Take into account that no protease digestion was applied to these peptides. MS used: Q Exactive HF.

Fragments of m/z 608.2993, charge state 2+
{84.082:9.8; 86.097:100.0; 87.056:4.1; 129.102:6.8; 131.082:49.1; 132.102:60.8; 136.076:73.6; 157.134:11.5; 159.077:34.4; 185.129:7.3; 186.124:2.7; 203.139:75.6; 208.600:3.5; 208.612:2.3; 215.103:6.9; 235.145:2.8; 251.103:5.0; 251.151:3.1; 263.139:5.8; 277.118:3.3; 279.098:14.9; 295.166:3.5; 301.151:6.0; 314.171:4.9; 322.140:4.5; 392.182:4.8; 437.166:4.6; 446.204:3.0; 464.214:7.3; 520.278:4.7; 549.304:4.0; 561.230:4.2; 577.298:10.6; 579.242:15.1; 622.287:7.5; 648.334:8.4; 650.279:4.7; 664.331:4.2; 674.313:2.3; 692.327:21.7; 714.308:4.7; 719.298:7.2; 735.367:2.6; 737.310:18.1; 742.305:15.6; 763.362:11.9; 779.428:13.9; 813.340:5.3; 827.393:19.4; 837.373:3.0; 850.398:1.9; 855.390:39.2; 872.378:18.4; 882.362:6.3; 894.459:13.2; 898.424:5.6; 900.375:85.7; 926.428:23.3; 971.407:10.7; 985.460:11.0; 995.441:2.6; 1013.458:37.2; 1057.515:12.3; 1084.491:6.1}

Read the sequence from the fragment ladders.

The precursor at m/z 608.2993, charge 2+, has a neutral mass of 1214.584 Da.

y ions read from the C-terminal end; the starting point is water plus a proton (19.018):
y1 132.102: +113.084 = L/I
y2 203.139: +71.037 = A
y? 779.428: +576.289 = a gap, not read here
y? 894.459: +115.031 = D
y? 1057.515: +163.056 = Y
MH+ - last y ion: 158.08 = a mass that would fit A + S, or G + T

b series, N-terminal residue first, counted from a proton (1.007):
b2 159.077: +158.070 = a mass that would fit A + S, or G + T
b3 322.140: +163.063 = Y
b4 437.166: +115.026 = D
b6 622.287: +185.121 = a mass that would fit G + K
b7 737.310: +115.023 = D
b8 900.375: +163.065 = Y
b9 1013.458: +113.083 = L/I
b10 1084.491: +71.033 = A
The gap from the last b ion to the whole peptide (MH+, less water) is 113.09, which corresponds to L/I

What the steps support is [gap 158.070]YD[gap 185.121]DYLAL; they leave the rest open. Mass does not tell L from I, so L stands for either.

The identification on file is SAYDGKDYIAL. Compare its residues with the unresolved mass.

SA weighs 158.069, for the gap of 158.070.
GK weighs 185.116, for the gap of 185.121.
Calculated mass 1214.582 Da; observed 1214.584 Da.

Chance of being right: 99%
Ions assigned: 84.082 -> immonium K-17 | 86.097 -> immonium L/I | 131.082 -> a2 | 132.102 -> y1 | 136.076 -> immonium Y | 159.077 -> b2 | 185.129 -> y2-18 | 186.124 -> int(GK) | 203.139 -> y2 | 251.103 -> int(YD-28) | 279.098 -> int(YD) | 301.151 -> int(DGK) | 322.140 -> b3 | 392.182 -> int(DYI) | 437.166 -> b4 | 464.214 -> int(YDGK) | 520.278 -> int(KDYI) | 622.287 -> b6 | 719.298 -> b7-18 | 737.310 -> b7 | 779.428 -> y7 | 872.378 -> a8 | 882.362 -> b8-18 | 894.459 -> y8 | 900.375 -> b8 | 985.460 -> a9 | 995.441 -> b9-18 | 1013.458 -> b9 | 1057.515 -> y9 | 1084.491 -> b10